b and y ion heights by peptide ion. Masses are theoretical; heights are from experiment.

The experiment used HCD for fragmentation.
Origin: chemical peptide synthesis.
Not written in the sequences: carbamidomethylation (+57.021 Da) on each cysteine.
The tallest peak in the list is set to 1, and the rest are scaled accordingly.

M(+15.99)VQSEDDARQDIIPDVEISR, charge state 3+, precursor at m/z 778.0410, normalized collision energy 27
peak(175.119, 0.048) "y1+"
peak(247.111, 0.249) "b2+"
peak(375.170, 0.212) "b3+"
peak(375.235, 0.035) "y3+"
peak(408.217, 0.354) "y7++"
peak(462.202, 0.019) "b4+"
peak(464.759, 0.046) "y8++"
peak(504.278, 0.021) "y4+"
peak(588.751, 0.017) "b10++"
peak(603.346, 0.198) "y5+"
peak(646.265, 0.368) "b11++"
peak(702.807, 0.168) "b12++"
peak(718.373, 0.075) "y6+"
peak(720.894, 0.038) "y12++"
peak(756.412, 0.406) "y13++"
peak(759.349, 0.046) "b13++"
peak(813.926, 0.103) "y14++"
peak(815.426, 0.867) "y7+"
peak(821.298, 0.017) "b7+"
peak(871.439, 0.194) "y15++"
peak(928.510, 0.130) "y8+"
peak(935.961, 0.213) "y16++"
peak(979.477, 1.000) "y17++"
peak(1035.986, 0.020) "b18++"
peak(1041.594, 0.070) "y9+"
peak(1043.506, 0.941) "y18++"
peak(1048.436, 0.015) "b9+"
peak(1093.040, 0.120) "y19++"
peak(1291.522, 0.036) "b11+"
peak(1404.606, 0.045) "b12+"
peak(1517.690, 0.064) "b13+"

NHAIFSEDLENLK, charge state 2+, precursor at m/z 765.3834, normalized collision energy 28
peak(147.113, 0.082) "y1+"
peak(252.109, 1.000) "b2+"
peak(260.197, 0.067) "y2+"
peak(323.146, 0.753) "b3+"
peak(374.240, 0.127) "y3+"
peak(436.230, 0.370) "b4+"
peak(457.704, 0.011) "b8++"
peak(503.282, 0.058) "y4+"
peak(514.246, 0.014) "b9++"
peak(578.767, 0.023) "b10++"
peak(583.299, 0.109) "b5+"
peak(616.366, 0.132) "y5+"
peak(635.789, 0.012) "b11++"
peak(670.331, 0.025) "b6+"
peak(692.331, 0.015) "b12++"
peak(708.362, 0.215) "y12++"
peak(731.393, 0.062) "y6+"
peak(799.373, 0.017) "b7+"
peak(860.436, 0.056) "y7+"
peak(914.400, 0.068) "b8+"
peak(947.468, 0.222) "y8+"
peak(1027.484, 0.040) "b9+"
peak(1094.536, 0.519) "y9+"
peak(1156.527, 0.063) "b10+"
peak(1207.620, 0.381) "y10+"
peak(1270.570, 0.040) "b11+"
peak(1278.658, 0.449) "y11+"
peak(1383.654, 0.025) "b12+"
peak(1415.717, 0.005) "y12+"

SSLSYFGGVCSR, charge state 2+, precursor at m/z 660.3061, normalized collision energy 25
peak(175.071, 0.076) "b2+"
peak(175.119, 0.026) "y1+"
peak(262.151, 0.039) "y2+"
peak(288.155, 0.099) "b3+"
peak(375.187, 0.156) "b4+"
peak(391.684, 0.024) "y7++"
peak(422.182, 0.148) "y3+"
peak(473.216, 0.043) "y8++"
peak(516.732, 0.032) "y9++"
peak(521.250, 0.067) "y4+"
peak(538.251, 0.060) "b5+"
peak(573.274, 0.100) "y10++"
peak(578.271, 0.189) "y5+"
peak(616.790, 0.009) "y11++"
peak(635.293, 0.901) "y6+"
peak(685.319, 0.037) "b6+"
peak(742.341, 0.013) "b7+"
peak(782.361, 1.000) "y7+"
peak(799.362, 0.008) "b8+"
peak(898.430, 0.014) "b9+"
peak(945.425, 0.459) "y8+"
peak(1032.457, 0.544) "y9+"
peak(1058.461, 0.005) "b10+"
peak(1145.541, 0.040) "y10+"

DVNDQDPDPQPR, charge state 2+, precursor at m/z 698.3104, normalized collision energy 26
peak(175.119, 0.022) "y1+"
peak(215.103, 0.241) "b2+"
peak(272.172, 0.375) "y2+"
peak(329.146, 0.149) "b3+"
peak(355.185, 0.031) "y6++"
peak(400.230, 0.029) "y3+"
peak(412.698, 0.004) "y7++"
peak(444.173, 0.166) "b4+"
peak(476.728, 0.029) "y8++"
peak(497.283, 0.821) "y4+"
peak(534.241, 0.011) "y9++"
peak(572.231, 0.088) "b5+"
peak(591.263, 0.148) "y10++"
peak(612.310, 0.050) "y5+"
peak(640.797, 0.006) "y11++"
peak(687.258, 0.176) "b6+"
peak(709.363, 1.000) "y6+"
peak(784.311, 0.005) "b7+"
peak(824.390, 0.323) "y7+"
peak(899.338, 0.025) "b8+"
peak(952.448, 0.142) "y8+"
peak(996.391, 0.006) "b9+"
peak(1067.475, 0.144) "y9+"
peak(1124.449, 0.040) "b10+"
peak(1181.518, 0.110) "y10+"
peak(1221.502, 0.002) "b11+"

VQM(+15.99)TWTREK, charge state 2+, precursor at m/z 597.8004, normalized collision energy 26
peak(147.113, 0.154) "y1+"
peak(228.134, 0.734) "b2+"
peak(276.155, 0.067) "y2+"
peak(375.170, 0.206) "b3+"
peak(432.257, 0.099) "y3+"
peak(460.226, 0.031) "b7++"
peak(476.217, 0.039) "b4+"
peak(484.237, 0.358) "y7++"
peak(524.748, 0.035) "b8++"
peak(533.304, 0.219) "y4+"
peak(548.266, 0.595) "y8++"
peak(662.297, 0.030) "b5+"
peak(719.383, 0.301) "y5+"
peak(820.431, 0.454) "y6+"
peak(919.445, 0.066) "b7+"
peak(967.467, 1.000) "y7+"
peak(1048.488, 0.141) "b8+"

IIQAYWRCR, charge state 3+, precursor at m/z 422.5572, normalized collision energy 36
peak(175.119, 0.414) "y1+"
peak(227.175, 0.064) "b2+"
peak(335.150, 0.204) "y2+"
peak(339.169, 0.059) "y4++"
peak(420.700, 0.066) "y5++"
peak(456.219, 0.259) "y6++"
peak(520.248, 1.000) "y7++"
peak(576.790, 0.581) "y8++"
peak(677.330, 0.040) "y4+"
peak(911.430, 0.117) "y6+"

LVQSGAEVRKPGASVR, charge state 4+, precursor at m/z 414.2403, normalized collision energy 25
peak(175.119, 0.037) "y1+"
peak(213.160, 0.269) "b2+"
peak(293.669, 0.078) "y6++"
peak(323.870, 0.083) "y9+++"
peak(341.218, 0.042) "b3+"
peak(390.563, 0.019) "y11+++"
peak(408.235, 0.035) "b12+++"
peak(409.570, 0.143) "y12+++"
peak(438.581, 0.551) "y13+++"
peak(481.267, 1.000) "y14+++"
peak(485.301, 0.177) "y9++"
peak(489.278, 0.027) "y5+"
peak(514.290, 0.288) "y15+++"
peak(549.823, 0.104) "y10++"
peak(585.341, 0.065) "y11++"
peak(586.331, 0.048) "y6+"
peak(613.852, 0.284) "y12++"
peak(657.368, 0.574) "y13++"
peak(721.397, 0.052) "y14++"